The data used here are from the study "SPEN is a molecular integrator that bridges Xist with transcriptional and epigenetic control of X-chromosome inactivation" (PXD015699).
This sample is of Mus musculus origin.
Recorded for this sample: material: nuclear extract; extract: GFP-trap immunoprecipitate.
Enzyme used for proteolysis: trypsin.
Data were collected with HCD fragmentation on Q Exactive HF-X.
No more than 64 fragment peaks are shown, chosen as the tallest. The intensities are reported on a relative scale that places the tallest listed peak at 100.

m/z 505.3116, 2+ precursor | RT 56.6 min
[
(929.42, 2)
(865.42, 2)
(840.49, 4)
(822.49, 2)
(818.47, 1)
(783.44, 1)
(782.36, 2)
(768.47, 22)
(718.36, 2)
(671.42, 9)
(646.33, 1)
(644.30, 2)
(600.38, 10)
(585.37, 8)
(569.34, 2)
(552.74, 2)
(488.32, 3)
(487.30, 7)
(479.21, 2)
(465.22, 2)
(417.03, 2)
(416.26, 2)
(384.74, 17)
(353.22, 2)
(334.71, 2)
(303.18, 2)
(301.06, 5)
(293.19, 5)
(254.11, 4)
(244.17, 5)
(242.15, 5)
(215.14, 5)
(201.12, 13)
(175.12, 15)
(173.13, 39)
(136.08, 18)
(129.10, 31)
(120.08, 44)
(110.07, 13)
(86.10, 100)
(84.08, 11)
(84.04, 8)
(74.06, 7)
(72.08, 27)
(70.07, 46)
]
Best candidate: GALPALALQR
Posterior probability: 0.99
Modified residues: none | Formula: C45H80N14O12 | Backbone bonds with an ion: 7 of 9 | Species: Mus musculus | Observed mass: 1008.609 Da | Residues whose order the peaks leave open: G1-L3
Matched peaks: 70.07 -> immonium P, 84.04 -> immonium Q-NH3, 86.10 -> immonium L/I, 175.12 -> y1, 242.15 -> b3, 303.18 -> y2, 353.22 -> internal-ALPA, 384.74 -> y7^2+, 416.26 -> y3, 487.30 -> y4, 600.38 -> y5, 671.42 -> y6, 768.47 -> y7